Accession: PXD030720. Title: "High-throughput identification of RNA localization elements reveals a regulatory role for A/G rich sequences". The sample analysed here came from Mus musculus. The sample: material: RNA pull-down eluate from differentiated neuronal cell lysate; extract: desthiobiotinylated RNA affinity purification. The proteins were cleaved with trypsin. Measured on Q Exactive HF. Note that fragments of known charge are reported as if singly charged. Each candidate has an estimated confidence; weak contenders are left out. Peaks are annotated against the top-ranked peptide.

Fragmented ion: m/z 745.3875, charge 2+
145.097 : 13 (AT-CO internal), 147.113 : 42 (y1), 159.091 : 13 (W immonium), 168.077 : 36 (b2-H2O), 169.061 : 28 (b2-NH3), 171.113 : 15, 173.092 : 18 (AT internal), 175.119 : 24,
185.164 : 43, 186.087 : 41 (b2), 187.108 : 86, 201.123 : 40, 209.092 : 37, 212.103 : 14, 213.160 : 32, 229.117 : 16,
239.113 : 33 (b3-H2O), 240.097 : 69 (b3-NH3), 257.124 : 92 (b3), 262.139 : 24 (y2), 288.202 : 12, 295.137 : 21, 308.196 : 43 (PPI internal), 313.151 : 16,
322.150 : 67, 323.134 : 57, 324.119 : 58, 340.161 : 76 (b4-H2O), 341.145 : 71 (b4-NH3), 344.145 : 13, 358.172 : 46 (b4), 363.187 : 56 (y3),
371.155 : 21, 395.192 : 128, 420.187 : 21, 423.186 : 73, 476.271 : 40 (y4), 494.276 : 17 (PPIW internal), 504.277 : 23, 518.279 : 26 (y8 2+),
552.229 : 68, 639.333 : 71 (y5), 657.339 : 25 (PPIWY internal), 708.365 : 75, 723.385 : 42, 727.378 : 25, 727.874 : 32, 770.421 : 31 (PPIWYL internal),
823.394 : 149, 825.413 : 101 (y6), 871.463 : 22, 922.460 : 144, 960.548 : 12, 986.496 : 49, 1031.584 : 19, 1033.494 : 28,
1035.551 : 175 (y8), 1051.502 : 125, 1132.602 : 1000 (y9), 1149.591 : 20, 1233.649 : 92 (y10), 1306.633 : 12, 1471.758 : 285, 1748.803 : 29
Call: QGATPPIWYLTDK
Est. probability: 0.99
Other possibilities: -
Mods: none | Elemental formula: C70H104N16O20 | Calculated mass: 1488.7613 Da | Error: -0.6 ppm | Matched intensity: 54% | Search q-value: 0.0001 | From protein: Double-stranded RNA-specific adenosine deaminase (Adar, Q99MU3) | Measured neutral mass: 1488.760 Da | Order not shown by the fragments: Q1-G2, P6-I7